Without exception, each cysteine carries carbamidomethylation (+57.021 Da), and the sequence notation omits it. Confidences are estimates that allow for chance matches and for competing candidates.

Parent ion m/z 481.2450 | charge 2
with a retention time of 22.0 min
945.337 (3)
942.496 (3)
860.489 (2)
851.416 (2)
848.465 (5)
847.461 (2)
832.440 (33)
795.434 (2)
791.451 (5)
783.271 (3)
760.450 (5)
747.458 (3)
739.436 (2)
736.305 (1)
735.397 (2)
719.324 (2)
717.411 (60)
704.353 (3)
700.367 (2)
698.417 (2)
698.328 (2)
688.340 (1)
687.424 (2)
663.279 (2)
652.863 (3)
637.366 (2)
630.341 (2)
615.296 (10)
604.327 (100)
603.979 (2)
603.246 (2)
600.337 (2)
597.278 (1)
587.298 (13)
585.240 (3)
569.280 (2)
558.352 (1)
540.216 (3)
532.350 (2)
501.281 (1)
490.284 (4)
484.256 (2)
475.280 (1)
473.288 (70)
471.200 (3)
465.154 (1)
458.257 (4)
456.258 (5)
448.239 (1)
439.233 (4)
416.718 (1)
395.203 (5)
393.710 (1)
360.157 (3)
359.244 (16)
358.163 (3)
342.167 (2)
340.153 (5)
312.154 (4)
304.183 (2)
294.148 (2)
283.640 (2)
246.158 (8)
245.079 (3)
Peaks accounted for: 246.158 (y2); 359.244 (y3); 473.288 (y4); 604.327 (y5); 717.411 (y6); 832.440 (y7); 416.718 (y7++); 245.079 (b2); 358.163 (b3); 603.246 (b5); 456.258 (y4-NH3); 587.298 (y5-NH3); 340.153 (b3-H2O); 471.200 (b4-H2O); 585.240 (b5-H2O); 698.328 (b6-H2O)
Assignment: EDLMNIAR (0.99)
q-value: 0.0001 | Precursor neutral mass: 960.475 Da

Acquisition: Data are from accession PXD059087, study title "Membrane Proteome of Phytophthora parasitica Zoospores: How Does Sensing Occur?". Sampled organism(s): Phytophthora nicotianae. Enzyme: trypsin. Which instrument? timsTOF Pro.